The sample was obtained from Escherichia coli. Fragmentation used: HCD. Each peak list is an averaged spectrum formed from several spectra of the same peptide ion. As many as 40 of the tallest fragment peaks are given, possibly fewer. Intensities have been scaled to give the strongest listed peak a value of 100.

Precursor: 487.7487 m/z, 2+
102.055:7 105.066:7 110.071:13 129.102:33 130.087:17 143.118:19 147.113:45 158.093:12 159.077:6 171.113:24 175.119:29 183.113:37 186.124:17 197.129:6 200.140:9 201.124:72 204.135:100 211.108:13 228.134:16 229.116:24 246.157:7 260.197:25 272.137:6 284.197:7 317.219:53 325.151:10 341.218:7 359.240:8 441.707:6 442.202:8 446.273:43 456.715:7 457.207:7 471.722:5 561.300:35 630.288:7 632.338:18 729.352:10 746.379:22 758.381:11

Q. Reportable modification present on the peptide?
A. Yes. Modification(s): deamidation on N5.

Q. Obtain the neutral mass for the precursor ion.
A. 973.483 Da; that is (m/z − 1.00728) times 2.

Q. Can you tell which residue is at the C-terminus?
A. R, arginine.

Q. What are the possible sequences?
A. EVNAN[Deamidated]SLAR
Confidence: 99%

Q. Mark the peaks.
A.
* 102.055 = a_1
* 158.093 = y_1-NH3
* 175.119 = y_1
* 201.124 = a_2
* 211.108 = b_2-H2O
* 229.116 = b_2
* 246.157 = y_2
* 325.151 = b_3-H2O
* 359.240 = y_3
* 446.273 = y_4
* 561.300 = y_5
* 632.338 = y_6
* 746.379 = y_7

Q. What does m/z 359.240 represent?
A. Ion: y_3. m/z: 359.240. Corresponds to the last 3 residues (LAR), charge 1+.

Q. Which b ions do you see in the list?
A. b2.